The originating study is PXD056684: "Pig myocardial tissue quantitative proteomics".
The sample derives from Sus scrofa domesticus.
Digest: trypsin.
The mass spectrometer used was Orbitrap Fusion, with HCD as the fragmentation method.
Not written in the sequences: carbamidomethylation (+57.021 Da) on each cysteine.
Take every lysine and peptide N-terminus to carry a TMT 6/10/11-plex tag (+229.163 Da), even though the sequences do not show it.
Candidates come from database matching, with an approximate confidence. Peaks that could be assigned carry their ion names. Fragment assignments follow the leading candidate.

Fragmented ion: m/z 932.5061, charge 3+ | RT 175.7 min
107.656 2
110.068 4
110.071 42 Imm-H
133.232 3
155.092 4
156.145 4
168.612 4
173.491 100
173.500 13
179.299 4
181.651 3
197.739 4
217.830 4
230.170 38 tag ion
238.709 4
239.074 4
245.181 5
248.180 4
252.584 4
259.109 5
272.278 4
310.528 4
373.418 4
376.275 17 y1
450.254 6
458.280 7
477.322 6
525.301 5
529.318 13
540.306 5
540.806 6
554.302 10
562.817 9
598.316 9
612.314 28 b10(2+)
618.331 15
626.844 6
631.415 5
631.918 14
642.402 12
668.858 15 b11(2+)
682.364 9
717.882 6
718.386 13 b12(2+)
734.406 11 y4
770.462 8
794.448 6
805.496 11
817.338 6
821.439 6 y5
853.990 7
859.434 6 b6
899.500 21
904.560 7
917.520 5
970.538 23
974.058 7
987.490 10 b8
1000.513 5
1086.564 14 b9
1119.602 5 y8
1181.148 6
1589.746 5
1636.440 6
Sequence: TNELGDAGVHLVLQGLQSPTCK, fairly high
PTMs: only the fixed ones; Elemental formula: C115[13C]8H205N31[15N]2O38S; Bond coverage: 10 of 21; Observed mass: 2794.496 Da